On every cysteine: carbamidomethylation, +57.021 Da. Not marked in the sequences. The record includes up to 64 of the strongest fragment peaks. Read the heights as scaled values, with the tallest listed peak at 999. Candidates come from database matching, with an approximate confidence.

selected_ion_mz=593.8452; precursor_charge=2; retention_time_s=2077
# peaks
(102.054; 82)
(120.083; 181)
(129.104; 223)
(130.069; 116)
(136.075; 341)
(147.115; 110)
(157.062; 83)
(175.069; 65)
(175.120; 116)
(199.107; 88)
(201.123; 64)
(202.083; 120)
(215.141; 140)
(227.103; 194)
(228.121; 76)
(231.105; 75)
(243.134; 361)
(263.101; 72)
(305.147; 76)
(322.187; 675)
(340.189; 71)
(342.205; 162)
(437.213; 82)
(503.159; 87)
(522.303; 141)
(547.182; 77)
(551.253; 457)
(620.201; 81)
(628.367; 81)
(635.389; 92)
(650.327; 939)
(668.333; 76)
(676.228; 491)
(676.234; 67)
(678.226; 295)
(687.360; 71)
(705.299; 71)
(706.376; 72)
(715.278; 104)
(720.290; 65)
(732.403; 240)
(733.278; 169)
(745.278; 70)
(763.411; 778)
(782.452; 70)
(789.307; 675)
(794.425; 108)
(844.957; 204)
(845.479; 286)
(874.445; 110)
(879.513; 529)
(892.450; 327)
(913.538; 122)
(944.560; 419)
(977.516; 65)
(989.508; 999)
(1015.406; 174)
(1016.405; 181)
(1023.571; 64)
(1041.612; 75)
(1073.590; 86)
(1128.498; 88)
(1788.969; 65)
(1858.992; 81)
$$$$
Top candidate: IEVIWNSVVK
Match probability: 0.90
Explained intensity: 15%; Bond coverage: 5 of 9; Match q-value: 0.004; Protein match: Thioredoxin reductase (E5676_scaffold139G00110, A0A5D3CMC1); Measured neutral mass: 1185.676 Da; Residues whose order the peaks leave open: W5-V9
Peak identities:
102.054 Imm-E
147.115 y1
215.141 a2
243.134 b2
342.205 b3
732.403 y6
845.479 y7
944.560 y8
1023.571 b9-NH3
1073.590 y9

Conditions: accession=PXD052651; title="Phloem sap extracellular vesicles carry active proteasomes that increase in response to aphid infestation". In terms of species, the sample is from Cucumis melo var. momordica. Conditions of this sample: material: phloem sap extracellular vesicles. Proteins were subjected to digestion with trypsin. Data were collected on TripleTOF 5600.